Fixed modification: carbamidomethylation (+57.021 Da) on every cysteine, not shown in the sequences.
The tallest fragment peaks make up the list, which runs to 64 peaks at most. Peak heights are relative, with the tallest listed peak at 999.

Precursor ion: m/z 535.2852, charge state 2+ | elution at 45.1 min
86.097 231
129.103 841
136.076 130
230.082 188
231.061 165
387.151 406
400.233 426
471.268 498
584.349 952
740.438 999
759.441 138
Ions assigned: y4 400.233, y5 +A 471.268, y6 +I 584.349, y8 +GV 740.438, b2 +DD 231.061, b4 +VG 387.151, imm(L/I) 86.097
Suggested sequence: DDVGVIAPGAR (uncertain); DDVGVLAPGAR (uncertain)
Precursor neutral mass: 1068.556 Da

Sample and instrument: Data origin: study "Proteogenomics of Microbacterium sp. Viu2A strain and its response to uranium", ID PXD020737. The sample under study is from Microbacterium sp. Sample conditions: strain: Viu2A. Peptides were produced with trypsin as the protease. Measured on Q Exactive HF.